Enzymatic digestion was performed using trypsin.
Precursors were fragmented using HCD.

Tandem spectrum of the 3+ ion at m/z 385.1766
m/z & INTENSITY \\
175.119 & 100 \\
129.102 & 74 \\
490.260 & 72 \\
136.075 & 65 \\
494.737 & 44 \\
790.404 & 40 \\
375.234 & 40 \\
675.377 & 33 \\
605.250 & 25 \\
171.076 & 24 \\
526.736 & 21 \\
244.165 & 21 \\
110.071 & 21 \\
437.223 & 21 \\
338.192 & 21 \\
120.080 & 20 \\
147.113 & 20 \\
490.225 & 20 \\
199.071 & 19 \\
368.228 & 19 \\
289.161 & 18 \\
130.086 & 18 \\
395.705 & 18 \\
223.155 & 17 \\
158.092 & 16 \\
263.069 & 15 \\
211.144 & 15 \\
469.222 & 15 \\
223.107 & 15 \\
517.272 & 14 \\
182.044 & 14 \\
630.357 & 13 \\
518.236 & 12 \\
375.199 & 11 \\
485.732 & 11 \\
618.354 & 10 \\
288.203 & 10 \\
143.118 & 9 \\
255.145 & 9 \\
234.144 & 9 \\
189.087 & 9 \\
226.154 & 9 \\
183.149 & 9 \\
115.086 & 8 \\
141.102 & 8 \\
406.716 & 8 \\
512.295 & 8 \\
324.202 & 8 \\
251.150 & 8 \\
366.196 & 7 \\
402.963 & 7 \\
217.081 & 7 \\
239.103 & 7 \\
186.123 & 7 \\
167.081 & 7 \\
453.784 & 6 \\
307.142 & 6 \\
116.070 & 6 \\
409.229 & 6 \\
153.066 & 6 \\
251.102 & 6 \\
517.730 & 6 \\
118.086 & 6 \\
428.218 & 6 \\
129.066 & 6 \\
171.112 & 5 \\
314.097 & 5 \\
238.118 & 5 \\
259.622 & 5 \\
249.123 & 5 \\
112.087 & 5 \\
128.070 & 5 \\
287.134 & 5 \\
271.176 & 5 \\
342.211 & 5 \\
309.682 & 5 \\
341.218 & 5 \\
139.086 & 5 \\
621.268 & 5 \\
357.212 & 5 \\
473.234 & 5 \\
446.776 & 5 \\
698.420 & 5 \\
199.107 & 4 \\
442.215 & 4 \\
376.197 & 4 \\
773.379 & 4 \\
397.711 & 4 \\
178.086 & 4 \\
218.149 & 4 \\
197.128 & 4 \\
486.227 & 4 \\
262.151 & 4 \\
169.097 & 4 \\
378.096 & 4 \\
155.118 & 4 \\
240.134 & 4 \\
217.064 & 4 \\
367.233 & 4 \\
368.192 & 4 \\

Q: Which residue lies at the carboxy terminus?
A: The residue is arginine (R).

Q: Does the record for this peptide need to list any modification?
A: Yes, the peptide bears oxidation on M3.

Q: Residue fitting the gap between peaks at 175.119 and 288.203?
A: That is a gap of 113.084, so it matches leucine or isoleucine (L/I) (residue mass 113.084).

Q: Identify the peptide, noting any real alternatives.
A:
- TDM[Oxidation]DGKDSIR: 99%

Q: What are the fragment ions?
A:
- immonium R-NH3, 112.087
- y(1)-NH3, 158.092
- y(1), 175.119
- a(2), 189.087
- b(2)-H2O, 199.071
- b(2), 217.081
- y(2)-NH3, 271.176
- y(2), 288.203
- y(5)++, 309.682
- y(6)++, 338.192
- y(3), 375.234
- int. DM[Oxidation]D, 378.096
- y(7)++, 395.705
- y(8)-CH4SO++, 437.223
- y(8)++, 469.222
- y(4)-NH3, 473.234
- y(4), 490.260
- y(9)-CH4SO++, 494.737
- y(9)-H2O++, 517.730
- y(9)++, 526.736
- y(5), 618.354
- y(6), 675.377
- y(7)-NH3, 773.379
- y(7), 790.404

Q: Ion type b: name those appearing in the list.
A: b2.

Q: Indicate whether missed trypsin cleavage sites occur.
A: The enzyme failed to cut after K6, giving a count of 1.

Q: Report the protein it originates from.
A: Carbonyl reductase [NADPH] 3 (CBR3, O75828), residues 233 to 242.

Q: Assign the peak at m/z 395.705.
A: Assignment for m/z 395.705: y(7)++, i.e. the last 7 residues (DGKDSIR), charge 2+.